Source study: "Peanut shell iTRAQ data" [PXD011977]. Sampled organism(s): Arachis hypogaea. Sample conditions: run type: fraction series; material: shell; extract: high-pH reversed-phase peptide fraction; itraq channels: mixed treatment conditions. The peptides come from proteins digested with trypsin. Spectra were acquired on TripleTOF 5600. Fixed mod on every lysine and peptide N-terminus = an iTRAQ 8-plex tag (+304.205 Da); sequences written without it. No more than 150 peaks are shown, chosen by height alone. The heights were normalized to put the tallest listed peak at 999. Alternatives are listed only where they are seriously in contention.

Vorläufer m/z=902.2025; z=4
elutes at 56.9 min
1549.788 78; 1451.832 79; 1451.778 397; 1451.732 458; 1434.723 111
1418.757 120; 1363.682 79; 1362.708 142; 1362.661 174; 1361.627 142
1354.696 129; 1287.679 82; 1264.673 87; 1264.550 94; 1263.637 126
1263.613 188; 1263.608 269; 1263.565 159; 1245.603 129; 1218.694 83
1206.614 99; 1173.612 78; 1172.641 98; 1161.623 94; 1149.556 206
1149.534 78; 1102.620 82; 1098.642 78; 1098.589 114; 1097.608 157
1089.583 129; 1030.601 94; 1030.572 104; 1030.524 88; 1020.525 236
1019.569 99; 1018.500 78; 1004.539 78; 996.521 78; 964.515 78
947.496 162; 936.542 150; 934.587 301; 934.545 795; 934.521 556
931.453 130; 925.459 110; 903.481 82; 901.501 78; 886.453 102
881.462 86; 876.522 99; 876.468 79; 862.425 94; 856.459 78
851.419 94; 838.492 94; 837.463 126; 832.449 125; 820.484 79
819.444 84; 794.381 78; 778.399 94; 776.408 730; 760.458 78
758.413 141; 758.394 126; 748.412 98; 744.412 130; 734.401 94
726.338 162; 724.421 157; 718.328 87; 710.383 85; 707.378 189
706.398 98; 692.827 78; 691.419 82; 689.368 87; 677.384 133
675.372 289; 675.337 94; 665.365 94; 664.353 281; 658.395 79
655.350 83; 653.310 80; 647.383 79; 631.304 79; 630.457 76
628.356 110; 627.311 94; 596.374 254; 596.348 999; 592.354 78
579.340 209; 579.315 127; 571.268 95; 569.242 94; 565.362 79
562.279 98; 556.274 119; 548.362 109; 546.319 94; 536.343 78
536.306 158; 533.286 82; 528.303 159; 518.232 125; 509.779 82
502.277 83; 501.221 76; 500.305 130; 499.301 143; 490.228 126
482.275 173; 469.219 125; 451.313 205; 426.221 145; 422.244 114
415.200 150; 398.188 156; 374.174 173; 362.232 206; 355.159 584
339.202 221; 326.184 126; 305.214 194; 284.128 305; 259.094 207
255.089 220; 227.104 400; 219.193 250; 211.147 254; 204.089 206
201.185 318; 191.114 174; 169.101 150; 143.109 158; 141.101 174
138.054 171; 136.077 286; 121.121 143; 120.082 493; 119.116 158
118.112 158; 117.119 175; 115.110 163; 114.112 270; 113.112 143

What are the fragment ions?
y4 at 499.301, y5 +P at 596.348, y6 +Q at 724.421, y8 +PL at 934.545, y9 +Y at 1097.608, y11 +EQ at 1354.696, y12 +P at 1451.778, y14++ +SV at 819.444, b1 +G at 362.232, b3 +PS at 546.319, b4 +E at 675.372, b5 +T at 776.408, b7 +PF at 1020.525, b8 +E at 1149.556, b9 +G at 1206.614, b10 +G at 1263.613, b11 +V at 1362.708, y4-NH3 at 482.275, y5-NH3 at 579.315, y6-NH3 at 707.378, y12-NH3 at 1434.723, b3-H2O at 528.303, b5-H2O at 758.394, b10-H2O at 1245.603, a5 at 748.412, PLQ internal at 339.202, PEQ internal at 355.159, Imm-Y at 136.077, tag ion at 305.214, reporter at 113.112, reporter at 114.112, reporter at 115.110, reporter at 117.119, reporter at 118.112, reporter at 119.116, reporter at 121.121

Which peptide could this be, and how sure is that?
GPSETPFEGGVFQLAFSVPEQYPLQPPQVR
Confidence: 99%

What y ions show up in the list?
y4, y5, y6, y8, y9, y11, y12 and y14.